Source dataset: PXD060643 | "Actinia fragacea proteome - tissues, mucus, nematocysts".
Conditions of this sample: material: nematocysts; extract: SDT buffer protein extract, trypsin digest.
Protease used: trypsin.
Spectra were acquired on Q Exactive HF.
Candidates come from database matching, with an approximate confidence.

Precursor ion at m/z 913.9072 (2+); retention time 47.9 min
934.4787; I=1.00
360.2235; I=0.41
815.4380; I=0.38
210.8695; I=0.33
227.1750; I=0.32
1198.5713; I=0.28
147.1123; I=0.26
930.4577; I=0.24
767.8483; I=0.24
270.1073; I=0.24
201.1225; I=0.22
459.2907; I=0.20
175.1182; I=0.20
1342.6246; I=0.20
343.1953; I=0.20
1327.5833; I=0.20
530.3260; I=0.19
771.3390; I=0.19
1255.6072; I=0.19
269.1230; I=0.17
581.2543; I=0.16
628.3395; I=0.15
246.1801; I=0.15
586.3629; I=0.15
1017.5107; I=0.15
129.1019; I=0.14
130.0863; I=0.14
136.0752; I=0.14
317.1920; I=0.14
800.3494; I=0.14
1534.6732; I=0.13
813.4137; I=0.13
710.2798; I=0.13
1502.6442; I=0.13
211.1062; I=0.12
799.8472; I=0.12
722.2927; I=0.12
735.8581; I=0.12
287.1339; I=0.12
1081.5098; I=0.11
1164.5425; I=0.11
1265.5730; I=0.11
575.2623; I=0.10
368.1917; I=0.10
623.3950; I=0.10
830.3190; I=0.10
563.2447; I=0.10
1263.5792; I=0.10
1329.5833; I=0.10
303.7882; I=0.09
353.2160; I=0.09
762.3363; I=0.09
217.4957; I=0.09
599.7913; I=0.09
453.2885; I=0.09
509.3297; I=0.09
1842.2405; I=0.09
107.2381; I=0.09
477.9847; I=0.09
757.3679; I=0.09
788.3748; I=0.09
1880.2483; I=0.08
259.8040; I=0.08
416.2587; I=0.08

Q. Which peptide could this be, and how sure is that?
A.
1) EVGPDTM[Oxidation]M[Oxidation]PC[Carbamidomethyl]FAVNVK, firm

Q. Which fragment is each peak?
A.
  934.4787 y8
  360.2235 y3
  147.1123 y1
  767.8483 y14-CH4SO^2+
  270.1073 GPD internal
  201.1225 a2
  459.2907 y4
  343.1953 y3-NH3
  530.3260 y5
  771.3390 y13^2+
  581.2543 b6-H2O
  246.1801 y2
  1017.5107 y9-CH4SO
  129.1019 y1-H2O
  130.0863 y1-NH3
  800.3494 y14^2+ iso1
  211.1062 b2-H2O
  799.8472 y14^2+
  1081.5098 y9
  1164.5425 y10-CH4SO
  575.2623 PC[Carbamidomethyl]FAV internal
  1329.5833 y11
  762.3363 y13-H2O^2+

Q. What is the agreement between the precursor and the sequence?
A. The error is -2.8 ppm, given a calculated m/z of 913.9097.

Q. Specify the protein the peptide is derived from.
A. Uncharacterized protein LOC116287357 (LOC116287357, A0A6P8H0D8, Actinia tenebrosa), residues 587 to 602.